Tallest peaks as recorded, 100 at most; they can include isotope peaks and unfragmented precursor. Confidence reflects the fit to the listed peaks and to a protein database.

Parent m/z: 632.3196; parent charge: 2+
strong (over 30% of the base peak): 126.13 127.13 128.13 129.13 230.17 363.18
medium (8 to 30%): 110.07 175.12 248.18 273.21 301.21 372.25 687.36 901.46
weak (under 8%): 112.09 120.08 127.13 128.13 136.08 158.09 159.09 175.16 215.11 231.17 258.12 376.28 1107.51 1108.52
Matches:
1. (tmt)-AAWEVDMGR	99%
Formula: C52[13C]4H87N14[15N]O16S | Mass error: -2.7 ppm | Share of listed intensity explained: 91% | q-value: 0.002 | Protein: Medium-chain specific acyl-CoA dehydrogenase, mitochondrial (acadm, A2CG95) | Protein positions: 345-353 | Taxon: Danio rerio
Matched peaks:
- 128.13: tag reporter
- 127.13: tag reporter
- 129.13: tag reporter
- 230.17: cleaved tag
- 126.13: tag reporter
- 363.18: y3+
- 687.36: b4+
- 175.12: y1+
- 901.46: b6+
- 372.25: b2+
- 301.21: b1+
- 273.21: a1+
- 158.09: y1-NH3+
- 215.11: y2-NH3+
- 128.13: tag reporter
- 127.13: tag reporter
- 112.09: Imm-R-NH3
- 159.09: Imm-W
- 231.17: cleaved tag isotope
- 258.12: int(AW)

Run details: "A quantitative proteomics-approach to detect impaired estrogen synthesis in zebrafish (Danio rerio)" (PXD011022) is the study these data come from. This sample is of Danio rerio origin. Conditions of this sample: material: liver; time: 21 days exposure. The sample was digested using trypsin. Spectra from Q Exactive.